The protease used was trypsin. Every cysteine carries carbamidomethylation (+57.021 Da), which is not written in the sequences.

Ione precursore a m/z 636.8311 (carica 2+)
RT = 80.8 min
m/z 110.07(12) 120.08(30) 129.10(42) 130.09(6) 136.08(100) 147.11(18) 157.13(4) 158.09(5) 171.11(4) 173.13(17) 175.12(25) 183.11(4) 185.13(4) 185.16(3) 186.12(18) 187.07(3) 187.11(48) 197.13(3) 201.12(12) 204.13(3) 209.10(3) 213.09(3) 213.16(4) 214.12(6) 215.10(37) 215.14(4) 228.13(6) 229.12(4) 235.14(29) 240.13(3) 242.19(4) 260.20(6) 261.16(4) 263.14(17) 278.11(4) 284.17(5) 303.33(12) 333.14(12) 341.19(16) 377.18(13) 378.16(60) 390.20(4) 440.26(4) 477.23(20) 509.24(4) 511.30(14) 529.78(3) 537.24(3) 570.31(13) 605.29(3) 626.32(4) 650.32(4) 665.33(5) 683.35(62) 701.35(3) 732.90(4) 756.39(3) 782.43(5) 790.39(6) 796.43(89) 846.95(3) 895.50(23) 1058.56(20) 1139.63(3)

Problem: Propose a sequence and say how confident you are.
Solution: N(deam)VYVIGDAVGHK - 98%

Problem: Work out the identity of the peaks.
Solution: y1 +K (147.11) | y2 +H (284.17) | y3 +G (341.19) | y4 +V (440.26) | y5 +A (511.30) | y6 +D (626.32) | y7 +G (683.35) | y8 +I (796.43) | y9 +V (895.50) | y10 +Y (1058.56) | y10++ (529.78) | b2 +N(deam)V (215.10) | b3 +Y (378.16) | b4 +V (477.23) | y1-H2O (129.10) | y1-NH3 (130.09) | y7-H2O (665.33) | y8-NH3++ (390.20) | y11-H2O (1139.63) | y11-H2O++ (570.31) | a2 (187.11) | int IG (171.11) | int VI-CO (185.16) | int DA (187.07) | int VI (213.16) | int AVG (228.13) | int VY-CO (235.14) | int VY (263.14) | imm H (110.07) | imm Y (136.08)

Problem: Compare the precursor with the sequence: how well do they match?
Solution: The error is -2.6 ppm relative to the theoretical m/z of 636.8328.